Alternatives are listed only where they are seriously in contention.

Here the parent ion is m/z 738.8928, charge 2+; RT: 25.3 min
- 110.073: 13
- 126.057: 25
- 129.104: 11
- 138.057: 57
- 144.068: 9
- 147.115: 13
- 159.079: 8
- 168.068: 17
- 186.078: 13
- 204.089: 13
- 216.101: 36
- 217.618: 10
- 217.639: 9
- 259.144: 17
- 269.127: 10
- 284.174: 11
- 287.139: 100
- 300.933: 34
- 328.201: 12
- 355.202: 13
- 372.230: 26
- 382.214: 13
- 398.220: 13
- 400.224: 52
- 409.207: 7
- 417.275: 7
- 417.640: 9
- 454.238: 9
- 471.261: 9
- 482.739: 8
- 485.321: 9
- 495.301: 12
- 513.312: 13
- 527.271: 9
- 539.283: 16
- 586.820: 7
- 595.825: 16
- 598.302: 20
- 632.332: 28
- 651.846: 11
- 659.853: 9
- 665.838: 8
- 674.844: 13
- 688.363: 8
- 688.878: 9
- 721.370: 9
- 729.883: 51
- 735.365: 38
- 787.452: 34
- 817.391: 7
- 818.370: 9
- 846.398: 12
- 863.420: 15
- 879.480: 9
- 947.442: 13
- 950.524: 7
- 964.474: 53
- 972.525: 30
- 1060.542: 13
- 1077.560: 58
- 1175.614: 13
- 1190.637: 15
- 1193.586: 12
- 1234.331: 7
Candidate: TGGAILTQHAENHK
Match confidence: almost certain
Close rivals: -
Mods: none | Formula: C62H101N21O21 | Monoisotopic mass: 1475.7481 Da | Explained intensity: 62% | Backbone bonds with an ion: 13 of 13 | Source protein: Phosphoglucosamine mutase (glmM, A0AB35FY49) | Protein positions: 33-46
Identified fragments: 110.073 [Imm-H], 129.104 [y_1-H2O], 147.115 [y_1], 159.079 [b_2], 216.101 [b_3], 259.144 [a_4], 269.127 [b_4-H2O], 284.174 [y_2], 287.139 [b_4], 372.230 [a_5], 382.214 [b_5-H2O], 398.220 [y_3], 400.224 [b_5], 482.739 [y_8++], 495.301 [b_6-H2O], 513.312 [b_6], 527.271 [y_4], 539.283 [y_9++], 586.820 [y_10-H2O++], 595.825 [y_10++], 598.302 [y_5], 659.853 [y_12++], 665.838 [b_13++], 688.363 [y_13++], 729.883 [precursor-H2O++], 735.365 [y_6], 846.398 [y_7-NH3], 863.420 [y_7], 879.480 [b_9], 947.442 [y_8-NH3], 950.524 [b_10], 964.474 [y_8], 1060.542 [y_9-NH3], 1077.560 [y_9], 1190.637 [y_10]

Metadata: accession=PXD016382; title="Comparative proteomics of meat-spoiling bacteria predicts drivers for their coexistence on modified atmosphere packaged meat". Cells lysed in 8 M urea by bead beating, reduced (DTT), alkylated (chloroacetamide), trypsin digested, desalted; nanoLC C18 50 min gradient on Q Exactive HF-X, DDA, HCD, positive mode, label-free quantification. The protease here was trypsin. Measured on Q Exactive HF-X (HCD).